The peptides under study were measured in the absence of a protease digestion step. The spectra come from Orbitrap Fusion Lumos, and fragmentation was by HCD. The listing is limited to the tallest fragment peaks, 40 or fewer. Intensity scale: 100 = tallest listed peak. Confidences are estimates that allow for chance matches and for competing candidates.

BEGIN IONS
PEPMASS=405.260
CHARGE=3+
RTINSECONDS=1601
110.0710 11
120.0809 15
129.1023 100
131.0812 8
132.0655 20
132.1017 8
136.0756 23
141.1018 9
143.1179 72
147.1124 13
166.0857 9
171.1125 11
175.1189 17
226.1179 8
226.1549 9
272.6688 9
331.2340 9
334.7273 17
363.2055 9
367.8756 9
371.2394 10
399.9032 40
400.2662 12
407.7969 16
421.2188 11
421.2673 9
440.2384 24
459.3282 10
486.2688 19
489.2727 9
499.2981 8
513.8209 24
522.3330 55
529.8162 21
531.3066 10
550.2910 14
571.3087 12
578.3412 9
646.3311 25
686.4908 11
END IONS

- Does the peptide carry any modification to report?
  Modifications to report: none.

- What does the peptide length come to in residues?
  A total of 11 residues.

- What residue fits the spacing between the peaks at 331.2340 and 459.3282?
  The separation is 128.0942, consistent with lysine (K) at residue mass 128.0950.

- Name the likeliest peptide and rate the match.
  GLNDKVKKKAL
Confidence: 99%

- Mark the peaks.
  {"y(1)+": 132.10, "a(2)+": 143.12, "b(2)+": 171.11, "y(3)+": 331.23, "y(7)++": 407.80, "y(4)+": 459.33, "y(9)-NH3++": 513.82, "y(9)++": 522.33, "y(6)+": 686.49}

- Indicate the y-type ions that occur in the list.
  y1, y3, y4, y6, y7 and y9.

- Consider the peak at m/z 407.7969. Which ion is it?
  The peak at m/z 407.7969 is assigned to y(7)++, which represents the last 7 residues (KVKKKAL), charge 2+.

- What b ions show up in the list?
  b2.